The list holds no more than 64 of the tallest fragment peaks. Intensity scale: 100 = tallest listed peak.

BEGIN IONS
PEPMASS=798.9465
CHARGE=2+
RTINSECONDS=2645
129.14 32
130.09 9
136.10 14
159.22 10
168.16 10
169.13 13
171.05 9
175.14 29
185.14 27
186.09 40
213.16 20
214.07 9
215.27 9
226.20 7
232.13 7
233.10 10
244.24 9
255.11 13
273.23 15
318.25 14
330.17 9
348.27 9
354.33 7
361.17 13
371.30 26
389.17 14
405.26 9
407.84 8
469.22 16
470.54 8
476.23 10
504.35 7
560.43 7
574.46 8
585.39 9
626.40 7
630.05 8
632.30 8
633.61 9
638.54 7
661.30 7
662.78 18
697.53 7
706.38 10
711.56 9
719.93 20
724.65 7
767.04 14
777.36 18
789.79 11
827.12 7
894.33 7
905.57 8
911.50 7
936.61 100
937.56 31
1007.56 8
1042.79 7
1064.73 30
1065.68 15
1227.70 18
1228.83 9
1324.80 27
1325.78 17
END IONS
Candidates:
#1 GKSPYGAPQLQVPVR, near certain, 99%
PTMs: none | Elemental formula: C72H117N21O20 | Monoisotopic mass: 1595.8784 Da | Matched intensity: 51% | Bond coverage: 10 of 14 | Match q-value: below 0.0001 | Protein match: Histidinol-phosphate aminotransferase (hisC, A0QX82) | Position in protein: 19-33 | Species: Mycolicibacterium smegmatis | Measured neutral mass: 1595.878 Da
Identified fragments:
imm(Y) 136.10
b2-18 168.16
b2-17 169.13
y1 175.14
b2 186.09
b3-18 255.11
b3 273.23
y3-17 354.33
y3 371.30
y4 470.54
y9^2 504.35
b7 661.30
y13-18^2 697.53
y13^2 706.38
y6 711.56
y8 936.61
y8 M+1 937.56
y9 1007.56
y10 1064.73
y10 M+1 1065.68
y11 1227.70
y11 M+1 1228.83
y12 1324.80
y12 M+1 1325.78

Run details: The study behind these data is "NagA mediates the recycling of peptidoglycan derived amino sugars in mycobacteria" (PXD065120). Sample species: Mycolicibacterium smegmatis. enzyme=trypsin. The spectra were recorded on Orbitrap Fusion. Fragment tolerance: 0.5 m/z.